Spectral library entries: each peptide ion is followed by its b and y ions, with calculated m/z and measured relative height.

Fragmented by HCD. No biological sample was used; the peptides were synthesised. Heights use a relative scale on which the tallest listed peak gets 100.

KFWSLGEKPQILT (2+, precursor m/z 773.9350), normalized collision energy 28
120.066|5 <y_1>
233.150|16 <y_2>
276.171|42 <b_2>
346.234|3 <y_3>
360.197|1 <b_6++>
462.250|42 <b_3>
537.293|1 <b_9++>
549.282|16 <b_4>
571.345|34 <y_5>
601.322|15 <b_10++>
657.864|88 <b_11++>
662.366|49 <b_5>
699.440|15 <y_6>
714.406|100 <b_12++>
719.388|8 <b_6>
828.483|6 <y_7>
848.430|31 <b_7>
885.504|36 <y_8>
976.525|24 <b_8>
998.588|13 <y_9>
1073.578|2 <b_9>
1085.620|26 <y_10>
1201.636|8 <b_10>
1271.699|22 <y_11>
1314.720|4 <b_11>
1418.768|2 <y_12>

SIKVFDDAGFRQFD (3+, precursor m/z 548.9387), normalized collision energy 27
134.045|39 <y_1>
201.123|19 <b_2>
281.113|17 <y_2>
329.218|5 <b_3>
345.695|4 <b_6++>
356.674|6 <y_5++>
385.185|17 <y_6++>
403.208|23 <b_7++>
409.172|2 <y_3>
420.704|7 <y_7++>
428.287|18 <b_4>
438.727|7 <b_8++>
467.237|2 <b_9++>
478.217|1 <y_8++>
565.273|35 <y_4>
575.355|8 <b_5>
618.822|10 <b_11++>
682.852|37 <b_12++>
690.382|11 <b_6>
712.341|34 <y_5>
722.846|20 <y_12++>
756.386|11 <b_13++>
769.363|100 <y_6>
779.388|1 <y_13++>
805.409|56 <b_7>
840.400|11 <y_7>
876.446|4 <b_8>
933.468|7 <b_9>
955.427|3 <y_8>
1070.454|1 <y_9>
1217.522|1 <y_10>
1236.637|1 <b_11>

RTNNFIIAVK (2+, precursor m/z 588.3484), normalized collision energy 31
147.113|54 <y_1>
246.181|36 <y_2>
317.159|14 <b_5++>
317.218|28 <y_3>
373.701|35 <b_6++>
430.243|33 <b_7++>
430.302|10 <y_4>
465.761|11 <b_8++>
486.242|12 <b_4>
515.296|1 <b_9++>
543.386|1 <y_5>
633.310|36 <b_5>
746.394|83 <b_6>
859.478|52 <b_7>
930.516|100 <b_8>
1019.588|2 <y_9>
1029.584|43 <b_9>

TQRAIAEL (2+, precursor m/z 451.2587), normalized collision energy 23
132.102|60 <y_1>
229.130|1 <b_4++>
230.114|7 <b_2>
261.145|14 <y_2>
285.672|5 <b_5++>
321.190|14 <b_6++>
332.182|13 <y_3>
385.711|50 <b_7++>
386.215|21 <b_3>
400.735|1 <y_7++>
445.266|1 <y_4>
457.252|8 <b_4>
516.303|1 <y_5>
570.336|55 <b_5>
641.373|83 <b_6>
672.404|13 <y_6>
770.416|100 <b_7>
800.462|2 <y_7>

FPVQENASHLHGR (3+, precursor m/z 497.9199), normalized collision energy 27
175.119|10 <y_1>
232.140|12 <y_2>
245.128|26 <b_2>
310.175|10 <y_5++>
344.197|4 <b_3>
353.691|6 <y_6++>
369.199|31 <y_3>
446.231|5 <y_8++>
482.283|22 <y_4>
505.738|9 <b_9++>
510.752|23 <y_9++>
574.781|71 <y_10++>
619.342|8 <y_5>
624.316|100 <y_11++>
672.842|56 <y_12++>
706.374|10 <y_6>
777.411|5 <y_7>
1020.497|7 <y_9>

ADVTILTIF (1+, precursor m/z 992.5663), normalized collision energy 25
279.170|19 <y_2>
387.187|42 <b_4>
500.271|100 <b_5>
613.356|65 <b_6>
714.403|70 <b_7>
827.487|46 <b_8>

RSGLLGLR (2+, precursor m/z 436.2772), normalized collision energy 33
175.119|100 <y_1>
244.140|3 <b_2>
264.169|2 <b_5++>
288.203|3 <y_2>
292.679|4 <b_6++>
301.162|4 <b_3>
345.224|8 <y_3>
349.221|1 <b_7++>
414.246|21 <b_4>
458.309|10 <y_4>
527.330|18 <b_5>
571.393|3 <y_5>
584.352|62 <b_6>
628.414|25 <y_6>
697.436|30 <b_7>
715.446|54 <y_7>

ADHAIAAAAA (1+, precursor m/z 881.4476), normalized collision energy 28
324.130|31 <b_3>
374.203|1 <y_5>
395.167|100 <b_4>
487.287|2 <y_6>
508.251|85 <b_5>
579.289|86 <b_6>
650.326|94 <b_7>
695.383|5 <y_8>
721.363|94 <b_8>
792.400|54 <b_9>

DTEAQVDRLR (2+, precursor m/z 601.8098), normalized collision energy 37
175.119|37 <y_1>
217.082|22 <b_2>
288.203|17 <y_2>
329.703|3 <y_5++>
346.124|20 <b_3>
393.733|5 <y_6++>
417.162|12 <b_4>
429.251|51 <y_7++>
444.304|29 <y_3>
493.773|13 <y_8++>
544.296|100 <y_9++>
545.220|4 <b_5>
559.331|4 <y_4>
644.289|3 <b_6>
658.399|4 <y_5>
759.316|2 <b_7>
786.458|3 <y_6>
857.495|5 <y_7>
915.417|13 <b_8>
986.538|2 <y_8>
1028.501|5 <b_9>

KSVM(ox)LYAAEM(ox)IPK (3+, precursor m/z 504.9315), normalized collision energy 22
147.113|2 <y_1>
231.623|2 <b_4++>
244.166|11 <y_2>
352.686|13 <y_6++>
369.696|16 <b_6++>
388.205|8 <y_7++>
405.215|10 <b_7++>
462.238|8 <b_4>
469.736|5 <y_8++>
505.255|100 <b_9++>
575.322|51 <b_5>
578.772|5 <b_10++>
633.328|20 <y_5>
635.315|2 <b_11++>
704.365|44 <y_6>
738.385|22 <b_6>
775.402|46 <y_7>
809.423|18 <b_7>
938.465|4 <y_8>

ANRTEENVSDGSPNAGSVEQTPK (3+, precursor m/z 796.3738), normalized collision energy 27
147.113|1 <y_1>
186.087|1 <b_2>
244.166|12 <y_2>
342.188|1 <b_3>
345.213|7 <y_3>
408.186|6 <b_7++>
443.236|1 <b_4>
457.720|11 <b_8++>
473.272|4 <y_4>
501.236|5 <b_9++>
515.762|1 <y_10++>
558.749|4 <b_10++>
564.288|100 <y_11++>
572.279|4 <b_5>
587.260|7 <b_11++>
602.314|10 <y_5>
607.804|6 <y_12++>
630.776|7 <b_12++>
636.315|1 <y_13++>
679.303|1 <b_13++>
693.828|1 <y_14++>
701.321|5 <b_6>
736.324|2 <b_14++>
737.344|3 <y_15++>
771.843|10 <b_15++>
786.879|1 <y_16++>
788.415|9 <y_7>
800.353|1 <b_16++>
815.364|18 <b_7>
843.869|1 <b_17++>
845.436|36 <y_8>
914.433|19 <b_8>
916.473|16 <y_9>
1001.465|8 <b_9>
1030.516|11 <y_10>
1116.492|10 <b_10>
1127.569|45 <y_11>
1173.513|7 <b_11>
1214.601|2 <y_12>
1260.545|44 <b_12>
1271.623|3 <y_13>
1386.650|2 <y_14>
1471.641|1 <b_14>
1473.682|4 <y_15>

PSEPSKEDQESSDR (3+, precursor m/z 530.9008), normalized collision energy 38
175.119|47 <y_1>
185.092|27 <b_2>
314.135|19 <b_3>
377.178|15 <y_3>
464.210|47 <y_4>
547.241|41 <y_9++>
590.757|16 <y_10++>
593.253|36 <y_5>
639.284|100 <y_11++>
721.311|35 <y_6>
747.321|28 <y_13++>
836.338|40 <y_7>
965.381|55 <y_8>
1093.476|12 <y_9>
1277.560|18 <y_11>